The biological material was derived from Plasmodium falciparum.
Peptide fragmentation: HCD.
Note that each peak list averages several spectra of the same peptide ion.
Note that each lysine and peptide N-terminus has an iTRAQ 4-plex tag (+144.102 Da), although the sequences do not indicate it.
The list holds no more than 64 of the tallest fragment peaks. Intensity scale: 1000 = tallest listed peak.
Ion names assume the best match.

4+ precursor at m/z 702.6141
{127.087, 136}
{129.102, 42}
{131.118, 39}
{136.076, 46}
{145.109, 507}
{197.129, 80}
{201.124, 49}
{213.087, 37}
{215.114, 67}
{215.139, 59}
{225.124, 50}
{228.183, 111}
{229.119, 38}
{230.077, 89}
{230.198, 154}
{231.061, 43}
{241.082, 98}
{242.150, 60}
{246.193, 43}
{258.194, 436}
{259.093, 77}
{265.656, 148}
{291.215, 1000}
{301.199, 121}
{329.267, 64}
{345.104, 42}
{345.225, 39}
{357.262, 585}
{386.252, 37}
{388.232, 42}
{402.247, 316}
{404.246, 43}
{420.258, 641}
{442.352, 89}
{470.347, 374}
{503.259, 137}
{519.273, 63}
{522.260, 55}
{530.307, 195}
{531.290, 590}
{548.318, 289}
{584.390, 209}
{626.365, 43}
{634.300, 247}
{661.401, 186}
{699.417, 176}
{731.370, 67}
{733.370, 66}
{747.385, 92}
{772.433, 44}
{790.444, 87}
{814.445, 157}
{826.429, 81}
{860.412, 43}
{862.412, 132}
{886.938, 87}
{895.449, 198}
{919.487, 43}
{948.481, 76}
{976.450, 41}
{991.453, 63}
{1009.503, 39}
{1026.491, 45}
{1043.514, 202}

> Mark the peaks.
y_1 at 291.215, y_2 at 420.258, y_3-NH3 at 531.290, b_2 at 357.262, whole tag at 145.109, b_1 at 258.194, b_3 at 470.347, y_2-H2O at 402.247, y_3 at 548.318, int MKDD at 634.300, b_4 at 584.390, b_8 at 1043.514, b_13++ at 895.449, y_3-H2O at 530.307, y_4 at 661.401, b_5 at 699.417, b_6 at 814.445, a_1 at 230.198, y_3-H2O++ at 265.656, int KDD at 503.259, int EE-H2O at 241.082, int ND at 230.077, a_3 at 442.352, y_5 at 790.444, b_13-NH3++ at 886.938, y_11++ at 826.429, int EE at 259.093, a_2 at 329.267, int MKD at 519.273, int LQ at 242.150, int DI-CO at 201.124, b_8-NH3 at 1026.491, y_5-H2O at 772.433, y_6 at 919.487, int MK at 404.246, int DD at 231.061, int KD at 388.232, int NDD at 345.104, b_15++ at 1009.503, int DI at 229.119

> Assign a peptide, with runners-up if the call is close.
LVLNDDNDIMKDDVEELQEK
Confidence: 99%
Lower-ranked matches: nothing close

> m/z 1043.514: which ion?
mz=1043.514; ion=b_8; description=the first 8 residues (LVLNDDND), charge 1+

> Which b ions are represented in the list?
b1, b2, b3, b4, b5, b6, b8, b13 and b15.

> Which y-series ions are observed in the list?
y1, y2, y3, y4, y5, y6 and y11.